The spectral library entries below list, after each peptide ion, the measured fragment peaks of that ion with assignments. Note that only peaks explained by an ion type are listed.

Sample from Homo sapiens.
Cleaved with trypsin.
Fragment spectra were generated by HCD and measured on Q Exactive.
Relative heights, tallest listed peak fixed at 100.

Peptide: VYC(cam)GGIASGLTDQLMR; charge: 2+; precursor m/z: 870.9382
[1478.736,25] = y14
[1318.683,45] = y13
[1261.674,17] = y12
[1091.563,100] = y10
[1073.554,10] = y10-H2O
[1020.525,60] = y9
[933.481,30] = y8
[916.458,11] = y8-NH3
[763.388,15] = y6
[547.309,18] = y4
[423.178,11] = b3
[275.082,25] = internal C(cam)GG
[263.143,16] = b2
[235.148,26] = a2
[175.122,21] = y1
[136.077,50] = imm. Y
[133.044,23] = imm. C(cam)
Confidence in the match: 99%

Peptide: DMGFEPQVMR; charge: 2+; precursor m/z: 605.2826
[963.484,71] = y8
[906.454,12] = y7
[759.386,35] = y6
[630.347,100] = y5
[304.096,32] = b3
[247.078,32] = b2
[219.082,63] = a2
[175.121,50] = y1
[120.082,63] = imm. F
[104.054,11] = imm. M
[102.056,33] = imm. E
[101.073,19] = imm. Q
[84.046,28] = imm. E-H2O
Confidence in the match: 99%

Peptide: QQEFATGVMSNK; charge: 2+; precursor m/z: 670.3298
[1083.527,19] = y10
[954.485,18] = y9
[937.461,22] = y9-NH3
[936.468,20] = y9-H2O
[807.414,39] = y8
[736.371,35] = y7
[661.326,60] = parent-H2O²⁺
[635.328,26] = y6
[479.235,20] = y4
[369.140,30] = b3-NH3
[348.190,18] = y3
[257.129,13] = b2
[239.116,13] = b2-H2O
[147.115,47] = y1
[130.088,26] = y1-NH3
[129.104,97] = y1-H2O
[120.082,100] = imm. F
[104.054,21] = imm. M
[102.056,21] = imm. E
[101.072,32] = a1
Confidence in the match: 99%